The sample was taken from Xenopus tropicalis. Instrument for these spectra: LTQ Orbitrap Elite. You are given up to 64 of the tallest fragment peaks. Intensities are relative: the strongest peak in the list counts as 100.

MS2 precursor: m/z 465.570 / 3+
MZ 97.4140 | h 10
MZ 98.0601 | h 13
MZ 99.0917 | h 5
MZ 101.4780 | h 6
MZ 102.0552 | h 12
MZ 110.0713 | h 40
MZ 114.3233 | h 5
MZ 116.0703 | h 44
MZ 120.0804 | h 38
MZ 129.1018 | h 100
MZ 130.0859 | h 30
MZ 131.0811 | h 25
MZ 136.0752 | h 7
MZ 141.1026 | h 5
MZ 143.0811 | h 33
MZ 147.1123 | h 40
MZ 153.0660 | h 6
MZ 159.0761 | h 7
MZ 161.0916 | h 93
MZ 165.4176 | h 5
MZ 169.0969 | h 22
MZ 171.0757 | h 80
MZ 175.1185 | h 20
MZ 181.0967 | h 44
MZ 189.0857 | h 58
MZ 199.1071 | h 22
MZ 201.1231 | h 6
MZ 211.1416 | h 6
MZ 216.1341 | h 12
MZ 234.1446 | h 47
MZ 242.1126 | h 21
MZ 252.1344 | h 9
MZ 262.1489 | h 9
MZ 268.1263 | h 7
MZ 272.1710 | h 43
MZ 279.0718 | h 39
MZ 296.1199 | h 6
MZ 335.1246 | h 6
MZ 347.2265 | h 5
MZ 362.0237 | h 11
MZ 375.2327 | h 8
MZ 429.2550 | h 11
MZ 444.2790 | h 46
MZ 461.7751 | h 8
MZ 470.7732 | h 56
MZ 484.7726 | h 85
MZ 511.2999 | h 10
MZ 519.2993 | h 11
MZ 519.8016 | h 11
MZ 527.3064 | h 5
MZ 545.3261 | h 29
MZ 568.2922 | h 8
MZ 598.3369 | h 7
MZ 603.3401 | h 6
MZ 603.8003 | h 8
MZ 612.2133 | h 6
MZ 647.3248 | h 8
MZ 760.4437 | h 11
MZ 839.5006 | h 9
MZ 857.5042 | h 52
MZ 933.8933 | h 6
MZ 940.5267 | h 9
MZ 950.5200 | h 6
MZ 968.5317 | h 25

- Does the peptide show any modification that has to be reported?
  Yes. What should be reported: phosphorylation on T5.

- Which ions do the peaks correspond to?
  147.11 y1, 234.14 y2, 347.23 y3, 444.28 y4, 545.33 y5, 760.44 y7, 857.50 y8, 429.26 y8++, 568.29 y10++, 603.80 y11++, 647.32 y12++, 189.09 b2, 129.10 y1-H2O, 130.09 y1-NH3, 216.13 y2-H2O, 839.50 y8-H2O, 470.77 y9-H3PO4++, 519.30 y10-H3PO4++, 598.34 y12-H3PO4++, 171.08 b2-H2O, 242.11 b3-H2O, 161.09 a2, 131.08 int. SA-CO, 141.10 int. AP-CO, 159.08 int. SA, 169.10 int. AP, 181.10 int. TP-H2O, 199.11 int. TP, 201.12 int. LS, 211.14 int. PL, 279.07 int. PT(ph), 519.80 y10-H3PO4++ iso1

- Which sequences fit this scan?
  TSAPT(ph)PSKTPLSK
Estimated confidence: almost certain, 98%

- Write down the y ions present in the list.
  y1, y2, y3, y4, y5, y7, y8, y10, y11 and y12.

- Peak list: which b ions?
  b2.

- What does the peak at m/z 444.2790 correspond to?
  Ion: y4. m/z: 444.2790. Corresponds to the last 4 residues (PLSK), charge 1+.